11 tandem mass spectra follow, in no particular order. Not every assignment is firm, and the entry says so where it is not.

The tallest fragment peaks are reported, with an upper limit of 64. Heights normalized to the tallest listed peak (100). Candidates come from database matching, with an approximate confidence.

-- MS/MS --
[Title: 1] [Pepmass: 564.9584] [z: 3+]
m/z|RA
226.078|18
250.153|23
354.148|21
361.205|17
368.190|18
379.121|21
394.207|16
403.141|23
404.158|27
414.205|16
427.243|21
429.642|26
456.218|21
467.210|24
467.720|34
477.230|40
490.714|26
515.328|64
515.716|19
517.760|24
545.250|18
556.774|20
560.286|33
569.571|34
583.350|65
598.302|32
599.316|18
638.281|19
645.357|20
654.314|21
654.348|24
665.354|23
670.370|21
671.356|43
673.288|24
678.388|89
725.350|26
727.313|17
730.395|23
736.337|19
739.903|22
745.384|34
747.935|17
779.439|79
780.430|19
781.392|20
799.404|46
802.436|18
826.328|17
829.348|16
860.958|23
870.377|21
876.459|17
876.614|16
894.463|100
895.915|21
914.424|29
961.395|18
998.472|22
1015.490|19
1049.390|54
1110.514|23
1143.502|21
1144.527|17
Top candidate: KPGPFGSQDTYINIR
Confidence: 90%
Modifications: none
Calculated monoisotopic mass: 1691.8631 Da
Peak identities: 894.463 [y7], 678.388 [y5], 779.439 [y6], 515.328 [y4], 799.404 [b8], 671.356 [b7], 914.424 [b9], 725.350 [y13-H2O++], 998.472 [b10-NH3], 456.218 [PGPFG internal], 654.314 [b7-NH3], 781.392 [b8-H2O], 1015.490 [b10], 876.459 [y7-H2O]

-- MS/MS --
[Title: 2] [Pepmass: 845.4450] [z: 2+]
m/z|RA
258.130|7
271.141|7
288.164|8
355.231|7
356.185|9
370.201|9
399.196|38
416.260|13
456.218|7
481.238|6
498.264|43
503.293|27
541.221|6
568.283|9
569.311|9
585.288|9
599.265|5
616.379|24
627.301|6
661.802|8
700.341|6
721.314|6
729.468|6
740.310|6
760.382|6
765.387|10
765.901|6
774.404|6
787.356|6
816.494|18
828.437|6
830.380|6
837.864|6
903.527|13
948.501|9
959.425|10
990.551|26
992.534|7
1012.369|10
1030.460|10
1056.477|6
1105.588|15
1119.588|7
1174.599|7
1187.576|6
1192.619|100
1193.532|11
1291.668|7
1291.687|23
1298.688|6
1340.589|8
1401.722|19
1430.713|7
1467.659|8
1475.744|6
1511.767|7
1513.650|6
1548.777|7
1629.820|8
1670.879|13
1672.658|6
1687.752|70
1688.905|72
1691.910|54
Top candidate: AAQQVSDSSSLLSQLR
Confidence: 99%
Modifications: none
Calculated monoisotopic mass: 1688.8693 Da
Peak identities: 1192.619 [y11], 498.264 [b5], 399.196 [b4], 503.293 [y4], 990.551 [y9], 616.379 [y5], 1291.687 [y12], 1401.722 [y13-H2O], 816.494 [y7], 1105.588 [y10], 903.527 [y8], 416.260 [y3], 765.387 [y14-H2O++], 585.288 [b6], 568.283 [b6-NH3], 1174.599 [y11-H2O], 271.141 [b3], 765.901 [y14-NH3++], 774.404 [y14++], 481.238 [b5-NH3], 1187.576 [b12], 1056.477 [b11-H2O], 787.356 [b8], 729.468 [y6]

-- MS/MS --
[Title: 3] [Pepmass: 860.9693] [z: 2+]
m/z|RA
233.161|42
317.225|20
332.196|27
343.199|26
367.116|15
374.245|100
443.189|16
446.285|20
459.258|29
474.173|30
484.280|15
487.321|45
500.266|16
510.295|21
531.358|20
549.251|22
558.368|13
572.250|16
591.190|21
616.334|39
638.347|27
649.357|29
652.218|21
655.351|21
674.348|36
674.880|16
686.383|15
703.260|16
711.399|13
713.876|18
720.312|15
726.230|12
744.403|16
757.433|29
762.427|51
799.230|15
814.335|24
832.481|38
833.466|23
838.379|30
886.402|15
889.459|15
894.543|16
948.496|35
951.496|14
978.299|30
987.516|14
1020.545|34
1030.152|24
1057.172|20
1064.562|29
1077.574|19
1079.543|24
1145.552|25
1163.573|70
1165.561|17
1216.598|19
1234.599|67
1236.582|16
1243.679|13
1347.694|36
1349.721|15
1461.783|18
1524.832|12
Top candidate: FLLLASEDALC(cam)TVLR
Confidence: 90%
Modifications: carbamidomethylation on C11
Calculated monoisotopic mass: 1719.9229 Da
Peak identities: 374.245 [b3], 1163.573 [y10], 1234.599 [y11], 487.321 [b4], 233.161 [a2], 832.481 [y7], 674.348 [y12++], 1347.694 [y12], 1145.552 [y10-H2O], 1216.598 [y11-H2O], 744.403 [y6-NH3], 889.459 [b8], 558.368 [b5]

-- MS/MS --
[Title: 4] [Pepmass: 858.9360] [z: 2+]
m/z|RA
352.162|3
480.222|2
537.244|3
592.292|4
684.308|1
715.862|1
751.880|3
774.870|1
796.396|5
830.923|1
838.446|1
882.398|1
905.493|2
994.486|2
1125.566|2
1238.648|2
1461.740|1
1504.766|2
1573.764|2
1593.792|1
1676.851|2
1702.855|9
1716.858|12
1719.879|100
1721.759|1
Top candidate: DVHQGFQSLLTETNK
Confidence: 90%
Modifications: none
Calculated monoisotopic mass: 1715.8479 Da
Peak identities: 1716.858 [precursor], 592.292 [y5], 352.162 [b3], 751.880 [y13++], 537.244 [b5], 905.493 [y8], 480.222 [b4], 1125.566 [b10], 684.308 [b6]

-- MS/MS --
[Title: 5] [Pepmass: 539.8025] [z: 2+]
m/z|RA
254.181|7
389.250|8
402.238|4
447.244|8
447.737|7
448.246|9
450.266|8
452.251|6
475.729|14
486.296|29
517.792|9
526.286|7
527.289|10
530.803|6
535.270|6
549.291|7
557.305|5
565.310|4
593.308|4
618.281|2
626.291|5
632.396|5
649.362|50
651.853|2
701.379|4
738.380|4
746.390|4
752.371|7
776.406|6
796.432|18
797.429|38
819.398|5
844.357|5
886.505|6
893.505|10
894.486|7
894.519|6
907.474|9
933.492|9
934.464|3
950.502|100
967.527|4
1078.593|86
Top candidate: KGPFYPTLR
Confidence: 99%
Modifications: none
Calculated monoisotopic mass: 1077.5971 Da
Peak identities: 950.502 [y8], 1078.593 [precursor], 649.362 [y5], 486.296 [y4], 796.432 [y6], 933.492 [y8-NH3], 447.244 [y7++], 389.250 [y3], 530.803 [precursor-H2O++], 593.308 [b5], 565.310 [a5]

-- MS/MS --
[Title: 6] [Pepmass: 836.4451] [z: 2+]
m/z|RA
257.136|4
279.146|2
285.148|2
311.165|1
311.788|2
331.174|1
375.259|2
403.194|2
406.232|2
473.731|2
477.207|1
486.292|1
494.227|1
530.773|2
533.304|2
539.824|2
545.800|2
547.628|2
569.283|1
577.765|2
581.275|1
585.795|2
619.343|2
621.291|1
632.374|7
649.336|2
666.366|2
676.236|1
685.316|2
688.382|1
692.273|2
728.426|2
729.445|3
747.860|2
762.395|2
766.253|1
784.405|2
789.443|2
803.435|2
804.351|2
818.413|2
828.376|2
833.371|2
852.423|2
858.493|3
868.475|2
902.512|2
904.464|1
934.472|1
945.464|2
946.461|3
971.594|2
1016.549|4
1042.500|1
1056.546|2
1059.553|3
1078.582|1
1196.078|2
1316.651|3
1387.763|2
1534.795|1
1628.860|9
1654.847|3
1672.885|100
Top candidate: HFGPDFLEQIVLTR
Confidence: 60%
Other contenders: none of these (confidence 40%)
Peak identities: 257.136 [a2], 858.493 [y7], 971.594 [y8], 1387.763 [y12], 486.292 [y8++]

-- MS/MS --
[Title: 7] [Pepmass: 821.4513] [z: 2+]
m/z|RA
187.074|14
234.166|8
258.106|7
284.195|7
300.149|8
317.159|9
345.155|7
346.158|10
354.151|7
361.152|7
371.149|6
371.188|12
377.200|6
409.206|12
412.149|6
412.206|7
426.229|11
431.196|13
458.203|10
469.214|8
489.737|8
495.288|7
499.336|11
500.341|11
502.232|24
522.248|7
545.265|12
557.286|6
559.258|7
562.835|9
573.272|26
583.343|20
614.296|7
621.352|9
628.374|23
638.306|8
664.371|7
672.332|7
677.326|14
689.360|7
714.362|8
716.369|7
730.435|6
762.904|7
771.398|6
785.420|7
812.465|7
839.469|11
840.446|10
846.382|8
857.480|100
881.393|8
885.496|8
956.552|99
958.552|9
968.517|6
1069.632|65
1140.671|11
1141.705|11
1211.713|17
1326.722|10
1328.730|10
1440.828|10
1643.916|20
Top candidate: AMLDAALVQTEPVKR
Confidence: 99%
Modifications: none
Calculated monoisotopic mass: 1640.8920 Da
Peak identities: 857.480 [y7], 956.552 [y8], 1069.632 [y9], 573.272 [b6], 502.232 [b5], 628.374 [y5], 1211.713 [y11], 431.196 [b4], 839.469 [y7-H2O], 499.336 [y4], 1140.671 [y10], 1326.722 [y12], 840.446 [y7-NH3], 785.420 [b8], 284.195 [ALV internal], 258.106 [DAA internal]

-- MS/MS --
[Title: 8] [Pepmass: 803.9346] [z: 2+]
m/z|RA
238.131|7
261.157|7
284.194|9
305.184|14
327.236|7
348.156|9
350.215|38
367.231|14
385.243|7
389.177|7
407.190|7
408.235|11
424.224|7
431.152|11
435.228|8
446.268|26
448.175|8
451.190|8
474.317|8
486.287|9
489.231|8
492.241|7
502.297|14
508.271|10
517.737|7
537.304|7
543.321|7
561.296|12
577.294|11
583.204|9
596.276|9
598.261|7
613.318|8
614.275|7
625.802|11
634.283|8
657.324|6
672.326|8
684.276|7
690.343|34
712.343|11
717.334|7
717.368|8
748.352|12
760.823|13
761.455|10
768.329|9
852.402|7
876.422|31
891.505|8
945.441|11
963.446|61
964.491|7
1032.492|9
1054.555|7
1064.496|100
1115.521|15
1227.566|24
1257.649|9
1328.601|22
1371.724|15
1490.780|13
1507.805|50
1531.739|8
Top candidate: VHLGFYEWTLTLK
Confidence: 90%
Modifications: none
Calculated monoisotopic mass: 1605.8555 Da
Peak identities: 1507.805 [y12], 350.215 [b3], 1115.521 [b9-H2O], 1490.780 [y12-NH3], 761.455 [y6], 1032.492 [b8], 1257.649 [y10], 717.368 [b6]

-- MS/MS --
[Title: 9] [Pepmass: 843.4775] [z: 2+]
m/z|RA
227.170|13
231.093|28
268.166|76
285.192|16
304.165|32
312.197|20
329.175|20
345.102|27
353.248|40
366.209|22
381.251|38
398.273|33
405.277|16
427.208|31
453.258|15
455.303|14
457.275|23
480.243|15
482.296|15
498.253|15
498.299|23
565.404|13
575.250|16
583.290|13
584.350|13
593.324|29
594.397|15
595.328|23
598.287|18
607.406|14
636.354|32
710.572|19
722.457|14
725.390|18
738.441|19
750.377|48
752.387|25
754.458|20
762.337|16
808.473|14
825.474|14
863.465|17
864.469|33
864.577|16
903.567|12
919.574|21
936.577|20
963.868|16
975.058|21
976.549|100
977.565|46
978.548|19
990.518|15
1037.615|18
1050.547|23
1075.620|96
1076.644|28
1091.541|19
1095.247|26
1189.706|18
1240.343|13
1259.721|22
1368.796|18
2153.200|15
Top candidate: TEPVALVLLNTMLSGK
Confidence: 90%
Modifications: none
Calculated monoisotopic mass: 1684.9433 Da
Peak identities: 976.549 [y9], 1075.620 [y10], 268.166 [PVA internal], 750.377 [y7], 381.251 [PVAL internal], 593.324 [b6-H2O], 1259.721 [y12], 936.577 [b9], 863.465 [y8], 498.253 [b5], 480.243 [b5-H2O]

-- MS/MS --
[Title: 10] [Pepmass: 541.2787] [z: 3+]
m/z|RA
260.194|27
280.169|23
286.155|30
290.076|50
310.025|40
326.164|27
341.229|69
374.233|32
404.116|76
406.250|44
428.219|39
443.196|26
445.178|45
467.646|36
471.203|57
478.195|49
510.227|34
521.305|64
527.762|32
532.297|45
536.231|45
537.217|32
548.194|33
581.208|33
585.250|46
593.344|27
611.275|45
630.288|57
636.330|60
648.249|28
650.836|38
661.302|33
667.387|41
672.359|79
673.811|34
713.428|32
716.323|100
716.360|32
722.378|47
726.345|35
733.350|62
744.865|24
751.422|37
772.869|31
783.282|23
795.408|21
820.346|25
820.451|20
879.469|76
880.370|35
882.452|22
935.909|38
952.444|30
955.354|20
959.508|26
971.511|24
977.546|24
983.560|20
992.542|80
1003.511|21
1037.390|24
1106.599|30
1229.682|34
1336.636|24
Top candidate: C(cam)ENLLLDKDFNIK
Confidence: 99%
Modifications: carbamidomethylation on C1
Calculated monoisotopic mass: 1620.8181 Da
Peak identities: 992.542 [y8], 879.469 [y7], 404.116 [b3], 521.305 [y4], 636.330 [y5], 630.288 [b5], 290.076 [b2], 722.378 [y12-H2O++], 726.345 [b6-NH3], 374.233 [y3], 260.194 [y2]

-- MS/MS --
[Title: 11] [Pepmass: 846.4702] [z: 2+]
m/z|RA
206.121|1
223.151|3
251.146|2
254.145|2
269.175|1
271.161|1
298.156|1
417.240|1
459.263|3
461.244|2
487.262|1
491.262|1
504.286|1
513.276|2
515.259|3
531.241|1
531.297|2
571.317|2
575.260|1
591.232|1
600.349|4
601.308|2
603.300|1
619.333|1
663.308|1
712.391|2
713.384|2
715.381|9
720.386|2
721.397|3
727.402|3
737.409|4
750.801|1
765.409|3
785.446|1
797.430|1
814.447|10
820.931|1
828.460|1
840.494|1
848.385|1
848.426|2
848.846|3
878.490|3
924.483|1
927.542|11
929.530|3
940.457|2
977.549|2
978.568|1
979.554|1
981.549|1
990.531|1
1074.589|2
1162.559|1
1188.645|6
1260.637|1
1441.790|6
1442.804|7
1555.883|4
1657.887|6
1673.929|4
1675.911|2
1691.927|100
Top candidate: HLGPVNFLVNAAGINR
Confidence: 90%
Modifications: none
Calculated monoisotopic mass: 1690.9267 Da
Peak identities: 1691.927 [precursor], 927.542 [y9], 814.447 [y8], 715.381 [y7], 1442.804 [y14 M+1], 1188.645 [y11], 1441.790 [y14], 737.409 [a7], 721.397 [y14++], 878.490 [b8], 459.263 [y4], 765.409 [b7], 223.151 [a2], 601.308 [b6-NH3], 251.146 [b2], 513.276 [y5-NH3], 571.317 [PVNFL internal], 977.549 [b9], 1074.589 [y10], 504.286 [b5], 797.430 [y8-NH3]

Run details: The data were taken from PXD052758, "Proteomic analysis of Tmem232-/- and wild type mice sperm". Sample origin: Mus musculus. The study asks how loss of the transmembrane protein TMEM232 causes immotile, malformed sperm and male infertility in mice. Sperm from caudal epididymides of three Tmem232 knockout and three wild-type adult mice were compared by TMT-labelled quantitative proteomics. Digestion: trypsin. The measurements were made on timsTOF Pro. Where isotope peaks gave a fragment's charge, it was converted to its singly charged m/z.